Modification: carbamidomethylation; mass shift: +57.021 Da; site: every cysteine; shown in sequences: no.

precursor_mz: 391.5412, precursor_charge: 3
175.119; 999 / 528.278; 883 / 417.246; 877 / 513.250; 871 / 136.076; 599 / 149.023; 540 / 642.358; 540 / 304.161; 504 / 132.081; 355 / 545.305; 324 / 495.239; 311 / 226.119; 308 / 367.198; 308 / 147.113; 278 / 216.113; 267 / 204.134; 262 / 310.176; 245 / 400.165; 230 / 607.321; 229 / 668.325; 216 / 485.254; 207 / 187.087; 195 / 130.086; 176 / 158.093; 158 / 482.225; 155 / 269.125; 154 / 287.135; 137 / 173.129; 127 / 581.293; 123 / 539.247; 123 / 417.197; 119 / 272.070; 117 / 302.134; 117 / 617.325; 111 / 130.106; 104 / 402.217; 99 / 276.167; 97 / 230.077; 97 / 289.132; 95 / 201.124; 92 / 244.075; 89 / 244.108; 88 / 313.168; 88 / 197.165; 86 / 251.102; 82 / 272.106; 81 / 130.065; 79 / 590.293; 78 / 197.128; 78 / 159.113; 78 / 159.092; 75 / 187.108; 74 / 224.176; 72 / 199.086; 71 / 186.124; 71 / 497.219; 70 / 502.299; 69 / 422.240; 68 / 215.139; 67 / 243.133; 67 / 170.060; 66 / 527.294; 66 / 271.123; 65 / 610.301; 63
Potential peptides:
  ECKIPQIER, probability 0.99
PTMs: only the fixed ones
Theoretical neutral mass: 1171.6019 Da
Precursor mass error: -0.1 ppm
Explained intensity: 48%
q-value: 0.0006
Protein match: Complement factor H (CFH, F7E3H8)
Position in protein: 576-584
Organism: Equus caballus
Observed mass: 1171.602 Da
Peak identities: y1-NH3 at 158.093 | y1 at 175.119 | IE-CO internal at 215.139 | PQ internal at 226.119 | IE internal at 243.133 | b2-H2O at 272.070 | y2-NH3 at 287.135 | CK internal at 289.132 | y2 at 304.161 | y5-NH3^2 at 313.168 | b3-H2O at 400.165 | CKI internal at 402.217 | y3 at 417.246 | b4-H2O at 513.250 | y4-H2O at 527.294 | y4-NH3 at 528.278 | y4 at 545.305 | b5-H2O at 610.301 | y5 at 642.358

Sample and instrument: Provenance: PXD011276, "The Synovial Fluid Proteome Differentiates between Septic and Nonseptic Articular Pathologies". The sample was taken from Equus caballus. The sample: material: synovial fluid; health: healthy; collection: post mortem, abattoir; extract: ProteoMiner low-abundance protein enrichment, on-bead tryptic digest. The protease used was trypsin. Which instrument? Q Exactive.